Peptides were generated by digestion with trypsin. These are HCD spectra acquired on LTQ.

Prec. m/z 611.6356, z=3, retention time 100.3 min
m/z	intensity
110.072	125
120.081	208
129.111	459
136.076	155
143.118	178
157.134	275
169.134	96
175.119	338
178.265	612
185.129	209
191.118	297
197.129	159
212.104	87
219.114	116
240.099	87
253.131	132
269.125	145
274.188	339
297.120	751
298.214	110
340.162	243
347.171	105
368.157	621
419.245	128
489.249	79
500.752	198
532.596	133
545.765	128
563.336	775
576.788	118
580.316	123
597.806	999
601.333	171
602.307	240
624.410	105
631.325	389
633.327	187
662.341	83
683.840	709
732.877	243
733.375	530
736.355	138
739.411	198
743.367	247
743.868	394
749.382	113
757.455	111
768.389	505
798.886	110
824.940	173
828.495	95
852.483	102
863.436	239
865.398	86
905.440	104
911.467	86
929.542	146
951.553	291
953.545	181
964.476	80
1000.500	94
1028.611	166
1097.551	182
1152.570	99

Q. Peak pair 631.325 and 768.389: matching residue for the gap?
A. That is a gap of 137.064, so it matches histidine (H) (residue mass 137.059).

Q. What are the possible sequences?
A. (pyro)-QGAGAVYLNAHHPDIMR
Confidence: 0.99

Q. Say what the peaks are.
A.
- 110.072: H immonium
- 136.076: Y immonium
- 175.119: y1
- 212.104: a3
- 240.099: b3
- 269.125: a4
- 297.120: b4
- 340.162: a5
- 368.157: b5
- 419.245: y3
- 545.765: y9++
- 602.307: y10++
- 631.325: y5
- 683.840: y11++
- 733.375: y12++
- 768.389: y6
- 905.440: y7
Likely interfering peptide: AFQYGAPPHGGAAFGIDR/3 at m/z 611.30, with b2 219.114, b3 347.171, y9 863.436, y10 1000.500, y11 1097.551